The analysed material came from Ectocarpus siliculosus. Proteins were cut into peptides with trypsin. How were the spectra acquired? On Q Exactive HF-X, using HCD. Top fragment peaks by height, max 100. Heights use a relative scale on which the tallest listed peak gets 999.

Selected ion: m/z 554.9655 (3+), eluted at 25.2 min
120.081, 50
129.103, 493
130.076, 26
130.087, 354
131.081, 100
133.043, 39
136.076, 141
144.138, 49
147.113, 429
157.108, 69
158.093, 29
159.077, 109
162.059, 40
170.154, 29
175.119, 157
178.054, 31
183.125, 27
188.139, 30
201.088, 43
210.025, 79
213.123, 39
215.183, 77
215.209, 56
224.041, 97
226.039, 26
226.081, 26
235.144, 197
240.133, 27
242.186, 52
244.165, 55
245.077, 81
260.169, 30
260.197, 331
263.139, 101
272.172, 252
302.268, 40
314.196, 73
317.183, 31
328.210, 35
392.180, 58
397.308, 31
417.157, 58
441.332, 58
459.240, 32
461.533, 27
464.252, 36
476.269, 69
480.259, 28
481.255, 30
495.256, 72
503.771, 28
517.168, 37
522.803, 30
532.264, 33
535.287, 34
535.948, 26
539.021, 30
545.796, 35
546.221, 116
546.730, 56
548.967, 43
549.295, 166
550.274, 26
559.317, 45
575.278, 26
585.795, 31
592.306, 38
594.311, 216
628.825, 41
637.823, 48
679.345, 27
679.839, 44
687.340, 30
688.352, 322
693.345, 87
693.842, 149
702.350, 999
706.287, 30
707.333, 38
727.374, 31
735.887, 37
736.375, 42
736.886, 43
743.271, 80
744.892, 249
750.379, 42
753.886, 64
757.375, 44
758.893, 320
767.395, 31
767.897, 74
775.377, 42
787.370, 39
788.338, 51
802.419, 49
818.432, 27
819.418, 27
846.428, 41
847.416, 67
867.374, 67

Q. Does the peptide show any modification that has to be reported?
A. No modification to report.

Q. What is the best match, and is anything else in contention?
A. {"RPYEKERLDSELK": "99%"}

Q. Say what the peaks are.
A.
m/z 129.103: y1-H2O+
m/z 130.087: y1-NH3+
m/z 136.076: imm. Y
m/z 147.113: y1+
m/z 242.186: y2-H2O+
m/z 260.197: y2+
m/z 459.240: y4-NH3+
m/z 476.269: y4+
m/z 480.259: b7++
m/z 548.967: prec-H2O+++
m/z 549.295: prec-NH3+++
m/z 559.317: y9++
m/z 585.795: b9-NH3++
m/z 594.311: b9++
m/z 628.825: b10-H2O++
m/z 637.823: b10++
m/z 693.345: b11-H2O++
m/z 693.842: b11-NH3++
m/z 702.350: b11++
m/z 744.892: y12-H2O++
m/z 750.379: b12-NH3++
m/z 753.886: y12++
m/z 758.893: b12++

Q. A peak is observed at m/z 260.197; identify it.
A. Peak at m/z 260.197, assigned y2+: the last 2 residues (LK), charge 1+.

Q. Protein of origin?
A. Uncharacterized protein (Esi_0000_0368, D8LBC1), residues 19 to 31.

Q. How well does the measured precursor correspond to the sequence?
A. The calculated m/z is 554.9652, so the error is +0.6 ppm.

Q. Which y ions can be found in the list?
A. y1, y2, y4, y9 and y12.